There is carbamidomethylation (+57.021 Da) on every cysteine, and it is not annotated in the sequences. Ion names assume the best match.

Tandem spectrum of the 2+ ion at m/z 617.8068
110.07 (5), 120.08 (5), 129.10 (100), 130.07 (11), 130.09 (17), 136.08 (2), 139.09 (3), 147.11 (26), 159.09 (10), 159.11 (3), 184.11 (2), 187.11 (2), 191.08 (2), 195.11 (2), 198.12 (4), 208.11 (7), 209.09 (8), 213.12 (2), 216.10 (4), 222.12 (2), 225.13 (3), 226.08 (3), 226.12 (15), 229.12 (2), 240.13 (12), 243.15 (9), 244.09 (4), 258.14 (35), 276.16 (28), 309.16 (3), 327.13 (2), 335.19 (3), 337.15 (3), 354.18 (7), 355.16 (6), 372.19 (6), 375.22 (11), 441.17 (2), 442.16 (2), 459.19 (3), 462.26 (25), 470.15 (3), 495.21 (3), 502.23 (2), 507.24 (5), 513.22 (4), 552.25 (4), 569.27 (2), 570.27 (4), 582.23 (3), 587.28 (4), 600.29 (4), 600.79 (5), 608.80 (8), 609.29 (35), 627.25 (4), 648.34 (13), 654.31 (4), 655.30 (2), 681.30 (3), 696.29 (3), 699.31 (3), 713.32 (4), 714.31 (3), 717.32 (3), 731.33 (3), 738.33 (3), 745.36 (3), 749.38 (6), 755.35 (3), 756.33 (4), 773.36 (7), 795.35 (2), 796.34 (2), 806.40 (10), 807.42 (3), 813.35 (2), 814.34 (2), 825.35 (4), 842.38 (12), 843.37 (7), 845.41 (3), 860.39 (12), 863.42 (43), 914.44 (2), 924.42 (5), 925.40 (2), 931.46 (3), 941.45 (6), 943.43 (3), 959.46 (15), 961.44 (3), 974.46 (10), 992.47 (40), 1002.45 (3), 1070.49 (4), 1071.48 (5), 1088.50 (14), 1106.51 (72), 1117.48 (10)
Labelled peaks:
- 147.11: y1
- 276.16: y2
- 375.22: y3
- 462.26: y4
- 648.34: y5
- 749.38: y6
- 806.40: y7
- 863.42: y8
- 992.47: y9
- 1106.51: y10
- 243.15: b2
- 372.19: b3
- 587.28: b6
- 773.36: b7
- 860.39: b8
- 959.46: b9
- 1088.50: b10
- 129.10: y1-H2O
- 130.09: y1-NH3
- 258.14: y2-H2O
- 845.41: y8-H2O
- 974.46: y9-H2O
- 225.13: b2-H2O
- 226.12: b2-NH3
- 354.18: b3-H2O
- 355.16: b3-NH3
- 569.27: b6-H2O
- 755.35: b7-H2O
- 756.33: b7-NH3
- 842.38: b8-H2O
- 843.37: b8-NH3
- 941.45: b9-H2O
- 1070.49: b10-H2O
- 1071.48: b10-NH3
- 745.36: a7
- 931.46: a9
- 608.80: parent-H2O++
- 609.29: parent-NH3++
- 159.11: internal SV-CO
- 187.11: internal SV
- 216.10: internal GGT
- 226.08: internal NE-H2O
- 229.12: internal VE
- 244.09: internal NE
- 502.23: internal WSVE
- 159.09: imm. W
Possible identities: {"KNEGGTWSVEK": "99%"}
Modified residues: none
Calculated mass: 1233.5990 Da
Precursor error: +0.1 ppm
Neutral mass: 1233.599 Da

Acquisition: Source species: Homo sapiens. Ion dissociation was performed by HCD.